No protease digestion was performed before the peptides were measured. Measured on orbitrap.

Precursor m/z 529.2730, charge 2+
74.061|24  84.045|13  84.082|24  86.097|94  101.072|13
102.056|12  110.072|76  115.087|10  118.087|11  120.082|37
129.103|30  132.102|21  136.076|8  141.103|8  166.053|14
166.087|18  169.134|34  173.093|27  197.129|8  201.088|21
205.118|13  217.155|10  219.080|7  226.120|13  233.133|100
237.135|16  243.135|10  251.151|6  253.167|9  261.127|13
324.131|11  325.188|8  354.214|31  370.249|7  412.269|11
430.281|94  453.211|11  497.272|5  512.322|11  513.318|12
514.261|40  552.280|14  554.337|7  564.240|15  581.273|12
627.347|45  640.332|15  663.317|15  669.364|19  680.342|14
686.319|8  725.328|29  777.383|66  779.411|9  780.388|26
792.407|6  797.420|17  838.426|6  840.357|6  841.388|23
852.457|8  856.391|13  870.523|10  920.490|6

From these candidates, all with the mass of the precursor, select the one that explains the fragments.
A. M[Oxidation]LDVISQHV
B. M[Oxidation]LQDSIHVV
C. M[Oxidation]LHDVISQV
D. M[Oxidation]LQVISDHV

Option B. Matched b and y fragment ions: 3 for A, 8 for B, 3 for C and 4 for D.

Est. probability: 99%
Marked peaks:
y1+: 118.087
y2+: 217.155
y3+: 354.214
y5+: 554.337
y6+: 669.364
y7+: 797.420
b2+: 261.127
b7+: 841.388
y7-H2O+: 779.411
y7-NH3+: 780.388
b2-CH4SO+: 197.129
b3-CH4SO+: 325.188
b6-CH4SO+: 640.332
b6-H2O+: 686.319
a2+: 233.133
precursor-CH4SO++: 497.272
internal DSIH: 453.211
immonium Q-NH3: 84.045
immonium L/I: 86.097
immonium Q: 101.072
immonium H: 110.072